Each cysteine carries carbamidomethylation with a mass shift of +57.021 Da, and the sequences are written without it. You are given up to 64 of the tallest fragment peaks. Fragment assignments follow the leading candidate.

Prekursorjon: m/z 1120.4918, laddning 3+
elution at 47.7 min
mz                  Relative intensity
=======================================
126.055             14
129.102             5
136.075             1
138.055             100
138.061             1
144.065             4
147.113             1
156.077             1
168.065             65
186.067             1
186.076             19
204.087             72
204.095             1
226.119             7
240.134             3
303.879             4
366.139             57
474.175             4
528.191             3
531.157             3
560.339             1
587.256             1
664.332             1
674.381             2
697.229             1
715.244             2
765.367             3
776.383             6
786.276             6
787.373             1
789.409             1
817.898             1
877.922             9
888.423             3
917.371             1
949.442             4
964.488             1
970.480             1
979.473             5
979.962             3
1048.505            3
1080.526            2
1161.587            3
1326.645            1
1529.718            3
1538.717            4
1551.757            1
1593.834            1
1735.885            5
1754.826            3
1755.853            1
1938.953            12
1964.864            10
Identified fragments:
- 138.055: oxonium HexNAc fragment
- 144.065: oxonium HexNAc fragment
- 156.077: y1
- 168.065: oxonium HexNAc-2H2O
- 186.076: oxonium HexNAc-H2O
- 204.087: oxonium HexNAc
- 226.119: internal PQ
- 366.139: oxonium HexHexNAc
- 474.175: y4
- 528.191: oxonium Hex2HexNAc
- 587.256: y5
- 776.383: y14++
- 787.373: y7
- 888.423: y8
- 1326.645: y12
- 1551.757: y14
- 1735.885: Y0
- 1938.953: Y1
Suggested sequence: ALPQPQN(HexNAc4Hex5)VTSLLGCTH as its M+1 isotope (confidence 90%)
PTMs: an N-glycan of composition HexNAc4Hex5 on N7; Intensity explained: 77%; Residues whose order the peaks leave open: A1-L2, P3-Q4, P5-V8, S10-L11, G13-T15

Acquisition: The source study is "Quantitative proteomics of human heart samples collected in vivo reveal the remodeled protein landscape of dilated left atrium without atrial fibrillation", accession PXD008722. The sample analysed here came from Homo sapiens. Peptides were generated by digestion with trypsin. Spectra from Q Exactive, fragmentation method HCD.